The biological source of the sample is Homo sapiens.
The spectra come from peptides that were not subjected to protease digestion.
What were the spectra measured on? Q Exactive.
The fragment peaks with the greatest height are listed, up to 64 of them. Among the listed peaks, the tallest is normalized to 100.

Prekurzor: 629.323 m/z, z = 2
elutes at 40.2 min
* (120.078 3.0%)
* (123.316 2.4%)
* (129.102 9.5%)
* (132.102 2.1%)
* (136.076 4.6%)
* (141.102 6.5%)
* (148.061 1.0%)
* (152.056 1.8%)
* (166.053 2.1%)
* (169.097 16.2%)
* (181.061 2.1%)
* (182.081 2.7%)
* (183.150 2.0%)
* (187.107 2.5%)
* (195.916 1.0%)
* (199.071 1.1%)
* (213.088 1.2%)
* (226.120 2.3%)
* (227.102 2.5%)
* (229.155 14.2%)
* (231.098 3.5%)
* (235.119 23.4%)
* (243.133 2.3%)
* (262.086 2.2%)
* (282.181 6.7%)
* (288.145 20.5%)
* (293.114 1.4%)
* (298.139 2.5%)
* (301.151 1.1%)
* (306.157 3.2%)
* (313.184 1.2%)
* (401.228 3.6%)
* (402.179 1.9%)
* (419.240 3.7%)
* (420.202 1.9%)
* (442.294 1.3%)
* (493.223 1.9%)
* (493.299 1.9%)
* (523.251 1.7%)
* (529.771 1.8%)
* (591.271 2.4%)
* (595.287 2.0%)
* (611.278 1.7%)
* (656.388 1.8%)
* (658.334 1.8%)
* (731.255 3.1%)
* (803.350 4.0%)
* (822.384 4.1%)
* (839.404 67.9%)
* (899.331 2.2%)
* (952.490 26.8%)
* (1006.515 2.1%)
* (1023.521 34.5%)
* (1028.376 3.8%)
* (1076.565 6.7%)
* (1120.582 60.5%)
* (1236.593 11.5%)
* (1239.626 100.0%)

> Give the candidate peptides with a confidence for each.
HPALPFARGEY
Match confidence: confident

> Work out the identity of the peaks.
839.404 → y7
1120.582 → y10
1023.521 → y9
952.490 → y8
235.119 → b2
288.145 → b3-H2O
169.097 → int(PA)
282.181 → int(PAL)
1076.565 → b10
141.102 → int(PA-CO)
136.076 → imm Y
822.384 → y7-NH3
419.240 → b4
401.228 → b4-H2O
306.157 → b3
182.081 → y1
595.287 → y5
420.202 → y7^2
658.334 → int(PFARGE)
293.114 → y2-H2O

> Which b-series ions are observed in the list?
b2, b3, b4 and b10.

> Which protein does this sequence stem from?
B-cell linker protein (BLNK, Q8WV28), residues 109 to 119.